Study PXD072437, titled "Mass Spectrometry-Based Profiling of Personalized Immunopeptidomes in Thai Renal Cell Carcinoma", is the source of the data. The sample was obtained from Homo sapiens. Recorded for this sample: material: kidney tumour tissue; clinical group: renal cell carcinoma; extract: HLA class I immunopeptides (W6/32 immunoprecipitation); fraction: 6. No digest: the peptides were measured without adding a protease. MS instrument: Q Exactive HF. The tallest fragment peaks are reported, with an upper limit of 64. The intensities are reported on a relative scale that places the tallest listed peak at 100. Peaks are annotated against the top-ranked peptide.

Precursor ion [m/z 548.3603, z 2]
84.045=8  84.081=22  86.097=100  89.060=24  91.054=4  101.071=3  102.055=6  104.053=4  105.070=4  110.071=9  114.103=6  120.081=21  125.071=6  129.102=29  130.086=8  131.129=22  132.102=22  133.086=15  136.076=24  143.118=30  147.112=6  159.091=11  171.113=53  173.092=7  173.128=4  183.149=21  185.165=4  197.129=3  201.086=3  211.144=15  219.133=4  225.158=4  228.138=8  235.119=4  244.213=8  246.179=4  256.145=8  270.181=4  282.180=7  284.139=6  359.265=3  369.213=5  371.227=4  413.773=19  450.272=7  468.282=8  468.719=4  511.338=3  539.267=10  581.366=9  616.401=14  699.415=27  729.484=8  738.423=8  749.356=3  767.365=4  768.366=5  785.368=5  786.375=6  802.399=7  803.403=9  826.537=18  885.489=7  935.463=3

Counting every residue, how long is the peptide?
It contains 11 residues.

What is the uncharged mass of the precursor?
Taking the proton mass 1.00728 off the m/z and then multiplying by 2 gives 1094.706 Da.

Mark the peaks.
147.112 y1+; 246.179 y2+; 359.265 y3+; 616.401 y6+; 729.484 y7+; 826.537 y8+; 413.773 y8++; 171.113 b2+; 270.181 b3+; 129.102 y1-H2O+; 130.086 y1-NH3+; 143.118 a2+; 282.180 internal-PLA; 369.213 internal-PLAS; 371.227 internal-LASV; 468.282 internal-PLASV; 581.366 internal-PLASVI; 84.081 imm K-NH3; 86.097 imm L/I

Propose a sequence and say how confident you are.
AVVPLASVIVK (firm, 99%)

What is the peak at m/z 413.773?
m/z 413.773, ion y8++, the last 8 residues (PLASVIVK), charge 2+.